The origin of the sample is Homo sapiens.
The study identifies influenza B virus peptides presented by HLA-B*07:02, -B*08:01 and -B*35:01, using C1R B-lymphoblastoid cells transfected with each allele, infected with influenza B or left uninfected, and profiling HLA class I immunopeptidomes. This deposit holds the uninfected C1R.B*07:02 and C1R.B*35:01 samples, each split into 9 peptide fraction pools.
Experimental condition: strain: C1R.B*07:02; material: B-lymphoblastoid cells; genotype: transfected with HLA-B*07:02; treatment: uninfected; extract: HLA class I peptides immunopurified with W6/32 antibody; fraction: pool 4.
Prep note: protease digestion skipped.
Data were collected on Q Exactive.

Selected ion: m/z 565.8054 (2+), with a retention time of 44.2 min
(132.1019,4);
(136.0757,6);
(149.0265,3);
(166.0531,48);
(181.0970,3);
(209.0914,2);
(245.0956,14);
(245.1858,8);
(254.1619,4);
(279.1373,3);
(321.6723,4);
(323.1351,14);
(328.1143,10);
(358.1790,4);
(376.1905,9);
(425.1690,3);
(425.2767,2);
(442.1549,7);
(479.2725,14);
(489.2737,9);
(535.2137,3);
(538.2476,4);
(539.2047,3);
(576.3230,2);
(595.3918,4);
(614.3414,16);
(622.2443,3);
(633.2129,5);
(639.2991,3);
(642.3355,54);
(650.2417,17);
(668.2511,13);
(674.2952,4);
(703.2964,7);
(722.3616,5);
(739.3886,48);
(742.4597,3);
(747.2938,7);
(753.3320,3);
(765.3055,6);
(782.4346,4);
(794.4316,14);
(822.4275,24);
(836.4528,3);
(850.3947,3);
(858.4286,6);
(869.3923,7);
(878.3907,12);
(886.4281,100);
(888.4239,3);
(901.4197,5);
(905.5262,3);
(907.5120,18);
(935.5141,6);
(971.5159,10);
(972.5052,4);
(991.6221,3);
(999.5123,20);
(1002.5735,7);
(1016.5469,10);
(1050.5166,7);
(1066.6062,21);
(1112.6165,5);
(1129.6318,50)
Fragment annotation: 132.1019 -> y1, 136.0757 -> imm Y, 245.1858 -> y2, 254.1619 -> b2, 321.6723 -> b5(2+), 358.1790 -> int PM[Oxidation]I, 425.2767 -> y4-64, 479.2725 -> b4, 489.2737 -> y4, 614.3414 -> a5, 642.3355 -> b5, 722.3616 -> b6-17, 739.3886 -> b6, 822.4275 -> b7-64, 858.4286 -> a7, 869.3923 -> b7-17, 886.4281 -> b7, 935.5141 -> b8-64, 971.5159 -> a8, 999.5123 -> b8
Candidates:
1. RPPQYPM[Oxidation]IL | 0.99
Modifications: oxidation on M7
Elemental formula: C52H83N13O13S
Calculated monoisotopic mass: 1129.5954 Da
Error: +0.7 ppm
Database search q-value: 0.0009
Protein: Transmembrane 9 superfamily member 4 (TM9SF4, Q92544)
Residues: 336-344
Species: Homo sapiens
Observed mass: 1129.596 Da
Stretches of unproven order: R1-P2, P3-Q4